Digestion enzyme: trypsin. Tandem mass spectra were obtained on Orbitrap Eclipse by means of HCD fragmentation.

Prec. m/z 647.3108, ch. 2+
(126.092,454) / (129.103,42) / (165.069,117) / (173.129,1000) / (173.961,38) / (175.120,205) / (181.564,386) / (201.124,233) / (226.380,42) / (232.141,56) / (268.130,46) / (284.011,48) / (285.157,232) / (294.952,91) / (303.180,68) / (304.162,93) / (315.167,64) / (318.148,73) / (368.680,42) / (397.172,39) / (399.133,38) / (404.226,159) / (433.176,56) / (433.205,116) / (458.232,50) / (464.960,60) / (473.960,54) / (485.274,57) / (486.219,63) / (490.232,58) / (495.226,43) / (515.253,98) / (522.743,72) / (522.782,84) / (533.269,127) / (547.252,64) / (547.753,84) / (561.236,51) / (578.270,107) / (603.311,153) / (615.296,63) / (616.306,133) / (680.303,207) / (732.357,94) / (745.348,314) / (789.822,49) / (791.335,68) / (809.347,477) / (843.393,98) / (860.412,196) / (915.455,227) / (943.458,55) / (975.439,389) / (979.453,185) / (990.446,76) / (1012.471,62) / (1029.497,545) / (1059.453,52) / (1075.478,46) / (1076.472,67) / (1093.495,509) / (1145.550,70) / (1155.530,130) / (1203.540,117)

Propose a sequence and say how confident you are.
TVNK[Acetyl]EM[Oxidation]ETQR, firm

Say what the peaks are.
y1 +R 175.120; y2 +Q 303.180; y3 +T 404.226; y4 +E 533.269; y5 +M[Oxidation] 680.303; y6 +E 809.347; y7 +K[Acetyl] 979.453; y7++ 490.232; y8 +N 1093.495; y8++ 547.252; b2 +TV 201.124; b3 +N 315.167; b4 +K[Acetyl] 485.274; y4-H2O 515.253; y5-CH4SO 616.306; y6-CH4SO 745.348; y6-H2O 791.335; y7-CH4SO 915.455; y7-CH4SO++ 458.232; y8-CH4SO 1029.497; y8-H2O 1075.478; y8-NH3 1076.472; a2 173.129; internal NK[Acetyl] 285.157; internal NK[Acetyl]EM[Oxidation] 561.236; Imm-K(ac)-NH3 126.092; y8++ iso1 547.753

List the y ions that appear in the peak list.
y1, y2, y3, y4, y5, y6, y7 and y8.

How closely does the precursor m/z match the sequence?
We calculate m/z 647.3088, so the error is +3.1 ppm.

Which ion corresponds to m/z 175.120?
The ion y1 gives the peak at m/z 175.120; it corresponds to the last residue (R), charge 1+.

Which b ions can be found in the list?
b2, b3 and b4.